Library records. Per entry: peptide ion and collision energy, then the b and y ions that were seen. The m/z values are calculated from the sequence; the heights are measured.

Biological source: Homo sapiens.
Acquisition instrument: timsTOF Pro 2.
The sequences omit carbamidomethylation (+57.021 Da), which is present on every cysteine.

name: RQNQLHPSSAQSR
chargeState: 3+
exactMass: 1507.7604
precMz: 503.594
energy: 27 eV
peaks:
- {Mz: 366.685, RelativeIntensity: 803, annotation: "y7 2+"}
- {Mz: 389.209, RelativeIntensity: 614, annotation: "b6 2+"}
- {Mz: 435.215, RelativeIntensity: 425, annotation: "y8 2+"}
- {Mz: 527.268, RelativeIntensity: 441, annotation: "b4"}
- {Mz: 548.279, RelativeIntensity: 1000, annotation: "y5"}
- {Mz: 635.311, RelativeIntensity: 851, annotation: "y6"}
- {Mz: 640.353, RelativeIntensity: 370, annotation: "b5"}
- {Mz: 676.837, RelativeIntensity: 527, annotation: "y12 2+"}
- {Mz: 732.363, RelativeIntensity: 929, annotation: "y7"}
- {Mz: 777.411, RelativeIntensity: 386, annotation: "b6"}
- {Mz: 869.422, RelativeIntensity: 283, annotation: "y8"}

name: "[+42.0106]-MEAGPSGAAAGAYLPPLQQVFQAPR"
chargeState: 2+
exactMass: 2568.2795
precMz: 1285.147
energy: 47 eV
peaks:
- {Mz: 618.336, RelativeIntensity: 394, annotation: "y5"}
- {Mz: 717.404, RelativeIntensity: 1000, annotation: "y6"}
- {Mz: 743.303, RelativeIntensity: 789, annotation: "b8"}
- {Mz: 814.340, RelativeIntensity: 972, annotation: "b9"}
- {Mz: 845.463, RelativeIntensity: 718, annotation: "y7"}
- {Mz: 885.377, RelativeIntensity: 732, annotation: "b10"}
- {Mz: 942.399, RelativeIntensity: 465, annotation: "b11"}
- {Mz: 1013.436, RelativeIntensity: 873, annotation: "b12"}
- {Mz: 1176.499, RelativeIntensity: 310, annotation: "b13"}
- {Mz: 1183.658, RelativeIntensity: 352, annotation: "y10"}
- {Mz: 1280.711, RelativeIntensity: 859, annotation: "y11"}
- {Mz: 1289.583, RelativeIntensity: 620, annotation: "b14"}
- {Mz: 1393.795, RelativeIntensity: 690, annotation: "y12"}
- {Mz: 1556.858, RelativeIntensity: 141, annotation: "y13"}
- {Mz: 1684.917, RelativeIntensity: 366, annotation: "y15"}

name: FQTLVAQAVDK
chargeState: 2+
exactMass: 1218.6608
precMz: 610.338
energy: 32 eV
peaks:
- {Mz: 276.134, RelativeIntensity: 163, annotation: "b2"}
- {Mz: 361.208, RelativeIntensity: 39, annotation: "y3"}
- {Mz: 377.182, RelativeIntensity: 135, annotation: "b3"}
- {Mz: 432.245, RelativeIntensity: 138, annotation: "y4"}
- {Mz: 490.266, RelativeIntensity: 16, annotation: "b4"}
- {Mz: 560.304, RelativeIntensity: 136, annotation: "y5"}
- {Mz: 589.334, RelativeIntensity: 106, annotation: "b5"}
- {Mz: 631.341, RelativeIntensity: 311, annotation: "y6"}
- {Mz: 660.372, RelativeIntensity: 73, annotation: "b6"}
- {Mz: 730.409, RelativeIntensity: 281, annotation: "y7"}
- {Mz: 788.430, RelativeIntensity: 67, annotation: "b7"}
- {Mz: 843.493, RelativeIntensity: 321, annotation: "y8"}
- {Mz: 859.467, RelativeIntensity: 54, annotation: "b8"}
- {Mz: 944.541, RelativeIntensity: 1000, annotation: "y9"}
- {Mz: 958.536, RelativeIntensity: 69, annotation: "b9"}
- {Mz: 1072.600, RelativeIntensity: 123, annotation: "y10"}

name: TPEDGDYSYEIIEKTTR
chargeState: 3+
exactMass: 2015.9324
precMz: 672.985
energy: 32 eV
peaks:
- {Mz: 199.108, RelativeIntensity: 443, annotation: "b2"}
- {Mz: 253.158, RelativeIntensity: 233, annotation: "y4 2+"}
- {Mz: 374.222, RelativeIntensity: 411, annotation: "y6 2+"}
- {Mz: 377.214, RelativeIntensity: 607, annotation: "y3"}
- {Mz: 430.764, RelativeIntensity: 594, annotation: "y7 2+"}
- {Mz: 443.177, RelativeIntensity: 201, annotation: "b4"}
- {Mz: 495.285, RelativeIntensity: 648, annotation: "y8 2+"}
- {Mz: 505.309, RelativeIntensity: 105, annotation: "y4"}
- {Mz: 576.817, RelativeIntensity: 603, annotation: "y9 2+"}
- {Mz: 615.226, RelativeIntensity: 160, annotation: "b6"}
- {Mz: 634.352, RelativeIntensity: 1000, annotation: "y5"}
- {Mz: 701.864, RelativeIntensity: 338, annotation: "y11 2+"}
- {Mz: 747.436, RelativeIntensity: 393, annotation: "y6"}
- {Mz: 759.378, RelativeIntensity: 265, annotation: "y12 2+"}
- {Mz: 787.888, RelativeIntensity: 269, annotation: "y13 2+"}
- {Mz: 820.870, RelativeIntensity: 265, annotation: "b14 2+"}
- {Mz: 845.402, RelativeIntensity: 370, annotation: "y14 2+"}
- {Mz: 860.520, RelativeIntensity: 215, annotation: "y7"}
- {Mz: 865.321, RelativeIntensity: 192, annotation: "b8"}
- {Mz: 909.923, RelativeIntensity: 219, annotation: "y15 2+"}
- {Mz: 958.450, RelativeIntensity: 228, annotation: "y16 2+"}
- {Mz: 989.563, RelativeIntensity: 301, annotation: "y8"}
- {Mz: 1028.384, RelativeIntensity: 59, annotation: "b9"}
- {Mz: 1152.626, RelativeIntensity: 59, annotation: "y9"}
- {Mz: 1157.427, RelativeIntensity: 365, annotation: "b10"}
- {Mz: 1270.511, RelativeIntensity: 187, annotation: "b11"}